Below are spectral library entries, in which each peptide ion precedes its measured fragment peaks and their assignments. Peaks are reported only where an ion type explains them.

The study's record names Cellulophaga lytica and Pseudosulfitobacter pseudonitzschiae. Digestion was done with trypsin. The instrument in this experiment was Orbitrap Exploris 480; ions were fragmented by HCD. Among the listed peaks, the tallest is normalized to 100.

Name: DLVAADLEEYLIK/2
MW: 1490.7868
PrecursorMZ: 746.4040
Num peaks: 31
129.102 4 y1-H2O
130.086 2 y1-NH3
136.075 3 immonium Y
143.118 8 internal VA-CO
147.113 9 y1
171.113 12 internal VA
185.165 2 internal LV-CO
201.124 72 a2
213.160 2 internal LV
229.118 100 b2
242.152 2 internal VAA
258.110 5 internal AAD
260.198 7 y2
300.156 2 internal ADL
310.177 2 b3-H2O
328.187 45 b3
357.180 4 internal VAAD
371.192 5 internal AADL
373.281 9 y3
399.224 14 b4
470.262 6 b5
487.203 3 internal DLEE
535.241 2 internal LEEY
536.346 13 y4
665.389 12 y5
794.430 18 y6
907.520 18 y7
1022.542 43 y8
1093.579 55 y9
1164.615 90 y10
1263.690 19 y11
Reliability: 0.99

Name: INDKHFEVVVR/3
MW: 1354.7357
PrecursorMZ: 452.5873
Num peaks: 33
110.071 14 immonium H
120.081 15 immonium F
175.119 18 y1
200.140 3 a2
211.109 3 b2-NH3
228.135 5 b2
244.130 5 internal DK
249.124 4 internal FE-CO
257.164 3 y2-NH3
274.188 6 y2
277.119 3 internal FE
285.134 5 internal HF
358.172 3 internal NDK
373.256 16 y3
414.892 4 y10^3
442.717 6 b7^2
443.252 61 y7^2
446.914 4 parent-NH3^3
472.326 37 y4
492.256 3 b8^2
495.230 3 internal NDKH
498.293 3 y8-H2O^2
507.298 23 y8^2
555.810 3 y9-H2O^2
564.812 26 y9^2
590.306 12 b5-H2O
601.366 45 y5
612.830 11 y10-H2O^2
613.322 35 y10-NH3^2
621.833 100 y10^2
748.436 79 y6
885.494 59 y7
1013.596 4 y8
Reliability: 0.99

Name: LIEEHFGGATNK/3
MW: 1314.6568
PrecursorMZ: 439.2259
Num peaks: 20
110.071 35 immonium H
120.081 15 immonium F
129.102 65 y1-H2O
130.086 19 y1-NH3
147.113 36 y1
199.181 100 a2
227.175 14 b2
261.158 14 y2
362.203 9 y3
378.143 24 internal EEH-H2O
396.153 24 internal EEH
416.209 54 y8^2
471.727 12 y9-H2O^2
480.731 18 y9^2
545.253 54 y10^2
547.284 54 y6
601.793 51 y11^2
677.327 11 y7-NH3
694.352 57 y7
831.414 14 y8
Reliability: 0.99

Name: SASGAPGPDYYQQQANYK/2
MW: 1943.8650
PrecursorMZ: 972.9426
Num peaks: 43
129.102 2 y1-H2O
136.076 2 immonium Y
145.061 2 internal SG
147.113 4 y1
155.082 3 internal PG
159.076 4 b2
216.098 5 internal ASG
285.119 12 b4-H2O
287.135 2 internal ASGA
303.130 6 b4
310.179 6 y2
328.161 6 internal QQA
346.172 9 a5
356.156 14 b5-H2O
367.162 12 internal PGPD
374.168 12 b5
424.219 8 y3
495.256 8 y4
510.230 2 b7-H2O
530.227 5 internal PGPDY
606.290 2 y5-NH3
623.314 6 y5
693.288 3 internal PGPDYY
709.324 13 y11^2
734.352 3 y6-NH3
737.833 5 y12^2
751.374 7 y6
777.350 2 y13-H2O^2
777.849 5 y13-NH3^2
778.349 7 y13-NH3^2 iso1
786.361 100 y13^2
821.872 5 y14^2
822.374 7 y14^2 iso1
862.411 3 y7-NH3
879.435 8 y7
964.427 3 parent-NH3^2
1042.495 12 y8
1205.564 10 y9
1320.588 2 y10
1417.651 8 y11
1474.659 7 y12
1554.691 3 y13-NH3
1571.716 29 y13
Reliability: 0.98

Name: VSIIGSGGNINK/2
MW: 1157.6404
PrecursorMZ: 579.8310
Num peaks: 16
129.102 44 y1-H2O
130.087 6 y1-NH3
147.113 13 y1
159.113 7 a2
187.108 15 b2
261.156 7 y2
282.182 42 b3-H2O
300.192 12 b3
471.260 5 y4-NH3
545.308 4 y5
602.323 10 y6
689.359 18 y7
746.380 100 y8
859.464 52 y9
972.548 9 y10
1059.579 8 y11
Reliability: 0.99

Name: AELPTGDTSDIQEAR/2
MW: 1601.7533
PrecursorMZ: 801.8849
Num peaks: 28
171.113 7 internal PT-CO
173.092 6 a2
175.119 2 y1
199.108 8 internal PT
201.087 29 b2
246.157 6 y2
314.172 6 b3
371.156 9 internal PTGD
375.199 3 y3
472.201 2 internal PTGDT
503.259 6 y4
587.771 2 y11-H2O^2
596.776 3 y11^2
616.342 9 y5
636.297 9 y12-H2O^2
645.303 100 y12^2
692.835 3 y13-H2O^2
701.844 22 y13^2
731.369 5 y6
818.401 11 y7
919.449 15 y8
1034.476 9 y9
1091.497 28 y10
1174.527 2 y11-H2O
1192.545 23 y11
1272.582 2 y12-NH3
1289.598 48 y12
1402.690 2 y13
Reliability: 0.99